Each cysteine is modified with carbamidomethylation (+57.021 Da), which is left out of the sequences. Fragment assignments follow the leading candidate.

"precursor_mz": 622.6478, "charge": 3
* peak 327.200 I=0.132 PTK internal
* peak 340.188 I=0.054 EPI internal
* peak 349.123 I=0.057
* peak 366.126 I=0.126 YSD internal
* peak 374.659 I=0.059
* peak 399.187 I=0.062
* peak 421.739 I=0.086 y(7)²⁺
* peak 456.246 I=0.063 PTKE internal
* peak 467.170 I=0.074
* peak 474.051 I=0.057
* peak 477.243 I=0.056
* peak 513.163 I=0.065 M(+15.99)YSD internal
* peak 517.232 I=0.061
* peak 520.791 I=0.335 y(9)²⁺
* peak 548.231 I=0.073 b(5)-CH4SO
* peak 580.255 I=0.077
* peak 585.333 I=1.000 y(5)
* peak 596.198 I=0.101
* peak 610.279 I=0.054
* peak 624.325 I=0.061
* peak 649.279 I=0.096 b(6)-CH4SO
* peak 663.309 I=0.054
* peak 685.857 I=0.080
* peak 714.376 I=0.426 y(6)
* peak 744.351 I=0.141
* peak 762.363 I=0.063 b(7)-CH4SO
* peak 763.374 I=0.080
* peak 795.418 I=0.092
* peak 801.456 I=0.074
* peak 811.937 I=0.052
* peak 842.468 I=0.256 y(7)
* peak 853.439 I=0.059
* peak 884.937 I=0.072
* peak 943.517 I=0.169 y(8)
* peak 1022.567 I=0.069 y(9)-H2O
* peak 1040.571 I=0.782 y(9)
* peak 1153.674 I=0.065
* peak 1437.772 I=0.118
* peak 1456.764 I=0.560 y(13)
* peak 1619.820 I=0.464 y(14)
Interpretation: VM(+15.99)YSDTLPTKEPIEAR
Conf.: 99%
PTMs: oxidation on M2 | Intensity explained: 75% | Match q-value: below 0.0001 | Residues whose order the peaks leave open: V1-M2, S4-L7, P12-R16

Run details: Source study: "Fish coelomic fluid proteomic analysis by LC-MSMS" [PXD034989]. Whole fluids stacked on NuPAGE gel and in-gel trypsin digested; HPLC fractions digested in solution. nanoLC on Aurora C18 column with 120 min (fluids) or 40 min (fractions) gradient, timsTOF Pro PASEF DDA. Proteins were cut into peptides with trypsin. Spectrometer: timsTOF Pro.